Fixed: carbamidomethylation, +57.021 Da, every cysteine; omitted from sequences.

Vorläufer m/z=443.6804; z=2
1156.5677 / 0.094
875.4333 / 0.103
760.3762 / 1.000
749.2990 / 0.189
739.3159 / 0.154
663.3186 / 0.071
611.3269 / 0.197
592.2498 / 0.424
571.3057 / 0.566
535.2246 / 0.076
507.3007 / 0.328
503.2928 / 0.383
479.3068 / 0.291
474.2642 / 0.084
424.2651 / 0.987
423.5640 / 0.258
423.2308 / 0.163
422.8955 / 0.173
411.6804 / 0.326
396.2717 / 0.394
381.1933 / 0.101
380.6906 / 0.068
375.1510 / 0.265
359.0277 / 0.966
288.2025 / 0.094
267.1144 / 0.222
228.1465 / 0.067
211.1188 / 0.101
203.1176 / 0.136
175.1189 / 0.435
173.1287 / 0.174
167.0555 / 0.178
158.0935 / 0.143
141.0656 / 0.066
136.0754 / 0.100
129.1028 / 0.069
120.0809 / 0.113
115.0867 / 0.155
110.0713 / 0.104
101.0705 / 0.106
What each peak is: 175.1189 -> y1 +R, 535.2246 -> y4 +NMD, 592.2498 -> y5 +G, 739.3159 -> y6 +F, 158.0935 -> y1-NH3, 267.1144 -> a2, 411.6804 -> precursor-CH4SO^2, 120.0809 -> imm. F
Possible identities:
1. M(ox)FGNMDR	very strong
Calculated monoisotopic mass: 885.3473 Da; Explained intensity: 19%; Bonds covered: 4 of 6; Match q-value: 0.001; Observed mass: 885.346 Da
Likely also present: ARPVM(ox)PCSQIR (3+, m/z 444.23): 228.1465 -> b2, 288.2025 -> y2, 424.2651 -> b4, 503.2928 -> y4, 571.3057 -> b5, 760.3762 -> y6, 1156.5677 -> b10

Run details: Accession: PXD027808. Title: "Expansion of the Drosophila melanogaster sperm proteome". Origin (species): Drosophila melanogaster. Recorded for this sample: strain: w1118; material: sperm from seminal vesicles; time: 7 days old; medium: cornmeal medium. Proteins were subjected to digestion with trypsin. The mass spectrometer was Q Exactive.